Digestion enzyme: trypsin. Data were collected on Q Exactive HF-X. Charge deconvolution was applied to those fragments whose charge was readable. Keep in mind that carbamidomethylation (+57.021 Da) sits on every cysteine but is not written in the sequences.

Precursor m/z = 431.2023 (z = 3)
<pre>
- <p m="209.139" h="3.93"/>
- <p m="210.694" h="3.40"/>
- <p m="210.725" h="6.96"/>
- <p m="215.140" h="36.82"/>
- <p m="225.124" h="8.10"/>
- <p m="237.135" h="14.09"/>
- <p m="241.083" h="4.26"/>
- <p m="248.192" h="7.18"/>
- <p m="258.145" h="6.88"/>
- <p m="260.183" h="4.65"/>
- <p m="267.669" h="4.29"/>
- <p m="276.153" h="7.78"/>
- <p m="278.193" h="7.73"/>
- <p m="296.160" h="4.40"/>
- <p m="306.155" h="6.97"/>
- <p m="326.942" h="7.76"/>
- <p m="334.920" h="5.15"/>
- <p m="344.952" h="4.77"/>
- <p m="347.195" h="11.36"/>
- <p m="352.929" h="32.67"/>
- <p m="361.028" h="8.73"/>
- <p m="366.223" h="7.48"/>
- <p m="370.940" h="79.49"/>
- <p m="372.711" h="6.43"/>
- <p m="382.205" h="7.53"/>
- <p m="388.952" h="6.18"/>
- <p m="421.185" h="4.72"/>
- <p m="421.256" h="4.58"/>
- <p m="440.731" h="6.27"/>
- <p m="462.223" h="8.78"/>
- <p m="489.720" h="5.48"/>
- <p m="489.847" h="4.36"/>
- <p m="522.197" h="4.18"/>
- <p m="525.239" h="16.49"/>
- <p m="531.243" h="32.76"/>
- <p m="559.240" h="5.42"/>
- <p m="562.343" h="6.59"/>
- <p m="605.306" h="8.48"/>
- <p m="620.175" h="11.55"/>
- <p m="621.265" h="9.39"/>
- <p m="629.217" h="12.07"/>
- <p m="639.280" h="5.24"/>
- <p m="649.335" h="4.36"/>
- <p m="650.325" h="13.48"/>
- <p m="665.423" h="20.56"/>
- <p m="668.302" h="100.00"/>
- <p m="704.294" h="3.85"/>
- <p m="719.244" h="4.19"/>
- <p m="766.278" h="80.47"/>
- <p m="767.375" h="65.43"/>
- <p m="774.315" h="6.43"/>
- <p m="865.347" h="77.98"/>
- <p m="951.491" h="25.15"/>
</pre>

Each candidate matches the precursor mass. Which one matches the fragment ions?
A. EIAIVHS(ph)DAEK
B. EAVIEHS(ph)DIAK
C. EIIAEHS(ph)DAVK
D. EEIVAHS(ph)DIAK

A, sequence EIAIVHS(ph)DAEK.

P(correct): 99%
Fragment ions: 209.139: internal VH-CO, 215.140: a2, 225.124: b2-H2O, 237.135: internal VH, 258.145: y2-H2O, 276.153: y2, 296.160: b3-H2O, 347.195: y3, 421.256: internal AIVH, 440.731: y8-H3PO4^2, 462.223: y4, 489.720: y8^2, 525.239: y9^2, 531.243: y5-H3PO4, 629.217: y5, 668.302: y6-H3PO4, 766.278: y6, 767.375: y7-H3PO4, 865.347: y7, 951.491: y9-H3PO4